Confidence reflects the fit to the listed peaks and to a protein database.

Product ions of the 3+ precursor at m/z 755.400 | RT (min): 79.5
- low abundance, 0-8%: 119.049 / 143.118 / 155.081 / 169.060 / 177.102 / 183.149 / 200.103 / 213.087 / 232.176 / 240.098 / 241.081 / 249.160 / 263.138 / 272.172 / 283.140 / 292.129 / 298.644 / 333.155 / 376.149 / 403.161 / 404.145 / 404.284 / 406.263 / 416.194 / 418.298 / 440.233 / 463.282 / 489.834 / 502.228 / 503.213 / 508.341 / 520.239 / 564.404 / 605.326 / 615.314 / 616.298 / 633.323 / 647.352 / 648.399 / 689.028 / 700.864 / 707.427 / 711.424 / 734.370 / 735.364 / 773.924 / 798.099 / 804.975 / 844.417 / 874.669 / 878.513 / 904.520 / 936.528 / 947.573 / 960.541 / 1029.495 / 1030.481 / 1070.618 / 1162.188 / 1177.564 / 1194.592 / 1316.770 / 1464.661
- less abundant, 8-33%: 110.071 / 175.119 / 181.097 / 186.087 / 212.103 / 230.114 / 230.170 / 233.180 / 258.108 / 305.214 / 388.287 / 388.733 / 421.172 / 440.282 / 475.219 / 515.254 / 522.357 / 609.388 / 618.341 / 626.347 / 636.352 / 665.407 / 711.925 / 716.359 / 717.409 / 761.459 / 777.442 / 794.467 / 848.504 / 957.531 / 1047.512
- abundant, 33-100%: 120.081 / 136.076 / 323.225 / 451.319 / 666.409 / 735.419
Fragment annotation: 136.08 -> immonium Y, 451.32 -> y1, 666.41 -> y4, 120.08 -> immonium F, 522.36 -> y2, 305.21 -> cleaved tag, 609.39 -> y3, 421.17 -> b3, 957.53 -> y6, 794.47 -> y5, 258.11 -> b2, 777.44 -> y5-NH3, 1047.51 -> b9, 230.11 -> a2, 716.36 -> b6-H2O, 388.73 -> y5-H2O++, 186.09 -> int QG, 633.32 -> b5, 520.24 -> b4, 502.23 -> b4-H2O, 1030.48 -> b9-NH3, 404.15 -> b3-NH3, 292.13 -> int YQ, 1070.62 -> y7, 503.21 -> b4-NH3, 648.40 -> y4-H2O, 403.16 -> b3-H2O, 241.08 -> b2-NH3, 616.30 -> b5-NH3, 615.31 -> b5-H2O, 605.33 -> a5, 240.10 -> b2-H2O, 263.14 -> int YV, 734.37 -> b6, 333.16 -> int QGF, 844.42 -> b7-H2O, 1029.50 -> b9-H2O
Assignment: QEYVLTQQGFIYQGSAK[TMTpro]
Reliability: 99%
Molecular formula: C97[13C]7H159N23[15N]2O31
Calculated mass: 2263.1809 Da
Share of listed intensity explained: 53%
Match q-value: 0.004
Protein: Protein-glutamine gamma-glutamyltransferase 2 (TGM2, P21980)
Location: 157-173
Residues whose order the peaks leave open: Q1-E2, Q7-G9

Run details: Species sampled: Homo sapiens. The peptides result from digestion with trypsin. Measured on Orbitrap Exploris 480 (HCD).